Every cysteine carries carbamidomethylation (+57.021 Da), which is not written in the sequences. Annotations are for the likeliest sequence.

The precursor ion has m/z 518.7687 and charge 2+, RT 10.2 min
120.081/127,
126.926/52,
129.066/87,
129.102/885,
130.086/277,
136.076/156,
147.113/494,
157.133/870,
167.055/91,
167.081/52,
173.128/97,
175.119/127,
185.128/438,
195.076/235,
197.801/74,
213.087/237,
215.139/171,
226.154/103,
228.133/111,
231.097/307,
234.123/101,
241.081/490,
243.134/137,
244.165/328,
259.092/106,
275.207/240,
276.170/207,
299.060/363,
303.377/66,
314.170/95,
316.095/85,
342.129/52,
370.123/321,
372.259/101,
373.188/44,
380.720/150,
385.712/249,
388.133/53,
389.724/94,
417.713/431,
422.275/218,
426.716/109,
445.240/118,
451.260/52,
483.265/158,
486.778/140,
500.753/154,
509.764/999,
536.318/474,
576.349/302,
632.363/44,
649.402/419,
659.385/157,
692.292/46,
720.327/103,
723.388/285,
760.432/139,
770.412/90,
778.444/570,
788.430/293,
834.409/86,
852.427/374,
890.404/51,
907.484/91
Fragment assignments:
- y1 +K, 147.113
- y2 +K, 275.207
- y3 +F, 422.275
- y4 +N, 536.318
- y5 +L, 649.402
- y6 +E, 778.444
- y6++, 389.724
- y7 +E, 907.484
- b2 +EE, 259.092
- b3 +E, 388.133
- y1-H2O, 129.102
- y1-NH3, 130.086
- y6-H2O, 760.432
- y6-H2O++, 380.720
- y7-H2O++, 445.240
- b2-H2O, 241.081
- b3-H2O, 370.123
- a2, 231.097
- precursor-H2O++, 509.764
- internal EL-CO, 215.139
- internal LN, 228.133
- internal EL, 243.134
- internal FK, 276.170
- imm. F, 120.081
Peptide candidates: {"EEELNFKK": "99%"}
Molecular formula: C46H73N11O16; Calculated mass: 1035.5237 Da; Error: -0.8 ppm; Cleavages seen: 7 of 7; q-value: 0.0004; Neutral mass: 1035.523 Da

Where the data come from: Material from Stylophora pistillata was analysed. The sample: material: whole body tissue; treatment: seawater pCO2 ~940 ppm; time: 62 days; medium: seawater at 28 C; method: Q Exactive HF, label-free. The peptides come from proteins digested with trypsin. Spectra were acquired by HCD fragmentation.